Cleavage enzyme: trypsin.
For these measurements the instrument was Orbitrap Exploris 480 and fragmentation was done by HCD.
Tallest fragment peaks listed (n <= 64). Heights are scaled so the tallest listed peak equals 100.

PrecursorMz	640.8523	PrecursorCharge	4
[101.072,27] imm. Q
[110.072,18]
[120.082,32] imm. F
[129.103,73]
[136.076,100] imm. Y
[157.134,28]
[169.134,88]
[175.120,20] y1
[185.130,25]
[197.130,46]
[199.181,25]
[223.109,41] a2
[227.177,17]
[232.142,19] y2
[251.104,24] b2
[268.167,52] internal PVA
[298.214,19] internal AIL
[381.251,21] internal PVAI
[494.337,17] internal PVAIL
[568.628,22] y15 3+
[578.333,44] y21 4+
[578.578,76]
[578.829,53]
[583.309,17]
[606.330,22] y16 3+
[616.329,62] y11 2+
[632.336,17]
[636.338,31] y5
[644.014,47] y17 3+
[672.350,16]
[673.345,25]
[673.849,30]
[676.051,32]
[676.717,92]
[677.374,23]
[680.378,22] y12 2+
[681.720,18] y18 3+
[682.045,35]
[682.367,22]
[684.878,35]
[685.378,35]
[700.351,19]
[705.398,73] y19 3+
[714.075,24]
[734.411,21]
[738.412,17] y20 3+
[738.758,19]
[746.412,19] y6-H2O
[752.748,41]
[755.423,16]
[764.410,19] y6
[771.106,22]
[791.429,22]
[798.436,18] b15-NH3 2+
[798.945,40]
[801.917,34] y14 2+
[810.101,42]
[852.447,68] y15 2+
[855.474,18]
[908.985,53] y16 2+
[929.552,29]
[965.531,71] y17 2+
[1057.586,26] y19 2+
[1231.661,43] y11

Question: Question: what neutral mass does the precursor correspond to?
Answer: Mass (neutral) 2559.380 Da, computed as (m/z − 1.00728) × 4.

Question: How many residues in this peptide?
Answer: Length: 23 residues.

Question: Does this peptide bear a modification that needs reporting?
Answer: No.

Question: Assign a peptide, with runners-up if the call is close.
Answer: YSPVAILLTNEKPEGALQFKEGR
Match probability: 99%